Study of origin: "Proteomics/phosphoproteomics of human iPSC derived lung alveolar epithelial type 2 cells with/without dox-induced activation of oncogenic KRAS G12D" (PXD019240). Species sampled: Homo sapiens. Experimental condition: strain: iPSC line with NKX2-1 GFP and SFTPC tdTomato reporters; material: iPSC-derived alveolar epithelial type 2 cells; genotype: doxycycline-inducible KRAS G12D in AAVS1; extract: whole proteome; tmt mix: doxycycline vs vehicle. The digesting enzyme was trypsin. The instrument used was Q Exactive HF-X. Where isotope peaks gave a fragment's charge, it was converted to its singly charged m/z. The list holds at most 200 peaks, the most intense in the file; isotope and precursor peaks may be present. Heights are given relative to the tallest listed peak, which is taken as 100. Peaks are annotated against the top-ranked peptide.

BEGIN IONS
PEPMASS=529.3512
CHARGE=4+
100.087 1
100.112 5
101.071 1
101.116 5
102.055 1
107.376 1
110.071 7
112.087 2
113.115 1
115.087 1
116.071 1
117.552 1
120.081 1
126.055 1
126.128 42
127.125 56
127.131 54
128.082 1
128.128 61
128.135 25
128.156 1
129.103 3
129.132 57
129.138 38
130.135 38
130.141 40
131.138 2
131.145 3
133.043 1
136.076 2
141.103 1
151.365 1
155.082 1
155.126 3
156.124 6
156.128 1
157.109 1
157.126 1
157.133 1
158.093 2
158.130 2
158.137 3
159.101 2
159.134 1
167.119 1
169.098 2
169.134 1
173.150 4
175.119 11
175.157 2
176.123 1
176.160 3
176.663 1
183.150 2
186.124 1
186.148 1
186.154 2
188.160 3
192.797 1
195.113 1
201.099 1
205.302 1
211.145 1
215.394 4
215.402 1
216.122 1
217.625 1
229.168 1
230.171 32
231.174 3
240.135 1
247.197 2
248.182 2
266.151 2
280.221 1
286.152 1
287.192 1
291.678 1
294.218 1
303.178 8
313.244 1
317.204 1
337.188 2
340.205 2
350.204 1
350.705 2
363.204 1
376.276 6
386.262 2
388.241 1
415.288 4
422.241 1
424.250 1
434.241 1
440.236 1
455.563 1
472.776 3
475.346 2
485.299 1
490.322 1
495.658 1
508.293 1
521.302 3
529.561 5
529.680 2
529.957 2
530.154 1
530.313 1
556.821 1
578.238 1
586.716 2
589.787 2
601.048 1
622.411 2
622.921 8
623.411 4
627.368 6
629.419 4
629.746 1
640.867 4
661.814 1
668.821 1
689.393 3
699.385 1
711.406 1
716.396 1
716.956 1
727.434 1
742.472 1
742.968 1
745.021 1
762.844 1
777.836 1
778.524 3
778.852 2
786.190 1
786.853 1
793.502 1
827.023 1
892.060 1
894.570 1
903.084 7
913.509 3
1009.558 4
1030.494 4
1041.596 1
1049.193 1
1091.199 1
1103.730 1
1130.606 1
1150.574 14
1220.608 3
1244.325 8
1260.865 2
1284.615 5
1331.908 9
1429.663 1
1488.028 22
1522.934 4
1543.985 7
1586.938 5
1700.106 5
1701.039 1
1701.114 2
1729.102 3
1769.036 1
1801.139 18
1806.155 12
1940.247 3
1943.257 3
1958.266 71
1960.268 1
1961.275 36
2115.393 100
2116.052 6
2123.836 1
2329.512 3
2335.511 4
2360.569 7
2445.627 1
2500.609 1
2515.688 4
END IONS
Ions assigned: 376.28 y1, 475.35 y2, 1488.03 y8, 1700.11 y10, 415.29 b2, 627.37 b4, 230.17 cleaved tag, 126.13 tag reporter, 127.13 tag reporter, 127.13 tag reporter, 128.13 tag reporter, 128.14 tag reporter, 129.13 tag reporter, 129.14 tag reporter, 130.14 tag reporter, 130.14 tag reporter, 131.14 tag reporter, 131.15 tag reporter, 231.17 cleaved tag iso1, 1701.11 y10 iso1
ID: GK(tmt)PDAAK(tmt)K(tmt)GVVK(tmt)
Confidence in the match: doubtful
Alternatives: -
Neutral mass: 2113.376 Da